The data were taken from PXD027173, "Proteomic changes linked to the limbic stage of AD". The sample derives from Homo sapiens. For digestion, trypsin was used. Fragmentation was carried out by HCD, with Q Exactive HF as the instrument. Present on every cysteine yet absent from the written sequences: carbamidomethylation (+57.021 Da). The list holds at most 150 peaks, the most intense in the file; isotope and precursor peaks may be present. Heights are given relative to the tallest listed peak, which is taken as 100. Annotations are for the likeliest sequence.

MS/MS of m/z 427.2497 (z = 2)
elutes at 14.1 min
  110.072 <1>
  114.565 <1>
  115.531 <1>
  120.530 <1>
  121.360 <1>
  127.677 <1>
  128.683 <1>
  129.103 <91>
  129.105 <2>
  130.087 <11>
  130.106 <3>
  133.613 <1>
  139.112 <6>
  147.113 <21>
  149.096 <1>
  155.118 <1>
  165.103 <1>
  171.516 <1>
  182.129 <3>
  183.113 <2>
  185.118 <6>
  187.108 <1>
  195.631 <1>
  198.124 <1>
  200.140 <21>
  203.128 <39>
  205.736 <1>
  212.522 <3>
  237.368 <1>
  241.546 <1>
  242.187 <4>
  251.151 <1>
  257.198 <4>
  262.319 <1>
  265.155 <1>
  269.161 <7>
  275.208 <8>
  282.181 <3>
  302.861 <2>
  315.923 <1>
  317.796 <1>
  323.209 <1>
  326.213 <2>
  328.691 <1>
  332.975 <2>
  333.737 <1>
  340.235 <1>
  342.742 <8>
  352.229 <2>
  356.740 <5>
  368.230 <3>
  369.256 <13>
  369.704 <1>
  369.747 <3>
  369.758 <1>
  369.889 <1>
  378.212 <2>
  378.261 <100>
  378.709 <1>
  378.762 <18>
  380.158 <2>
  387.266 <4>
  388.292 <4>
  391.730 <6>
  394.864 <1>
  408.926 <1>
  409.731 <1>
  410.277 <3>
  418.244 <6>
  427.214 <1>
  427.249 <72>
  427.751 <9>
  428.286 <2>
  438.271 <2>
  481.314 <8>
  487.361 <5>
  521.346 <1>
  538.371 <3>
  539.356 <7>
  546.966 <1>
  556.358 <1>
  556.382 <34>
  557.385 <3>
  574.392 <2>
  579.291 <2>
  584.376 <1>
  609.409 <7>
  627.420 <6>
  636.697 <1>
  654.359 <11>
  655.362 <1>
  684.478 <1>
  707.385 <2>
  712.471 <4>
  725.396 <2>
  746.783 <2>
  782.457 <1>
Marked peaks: y_1-H2O+ = 129.103, y_1-NH3+ = 130.087, y_1-H2O+ iso1 = 130.106, y_1+ = 147.113, b_2-H2O+ = 182.129, b_2-NH3+ = 183.113, b_2+ = 200.140, internal LK = 242.187, y_2-H2O+ = 257.198, b_3-H3PO4+ = 269.161, y_2+ = 275.208, y_6-H3PO4++ = 342.742, b_4-H3PO4+ = 368.230, precursor-H3PO4++ = 378.261, precursor-H3PO4++ iso1 = 378.762, internal S(+79.97)VL = 380.158, y_3+ = 388.292, y_6++ = 391.730, precursor-H2O++ = 418.244, precursor++ = 427.249, precursor++ iso1 = 427.751, b_5-H3PO4+ = 481.314, y_4+ = 487.361, y_5-H3PO4+ = 556.382, y_5-H3PO4+ iso1 = 557.385, b_5+ = 579.291, b_6-H3PO4+ = 609.409, y_5+ = 654.359, y_5+ iso1 = 655.362, y_6-H3PO4+ = 684.478, b_6+ = 707.385, y_6+ = 782.457
Possible identities: {"AKS(+79.97)VLKK": "99%"}
Matched intensity: 74%; Backbone bonds with an ion: 6 of 6; Order taken from the database: none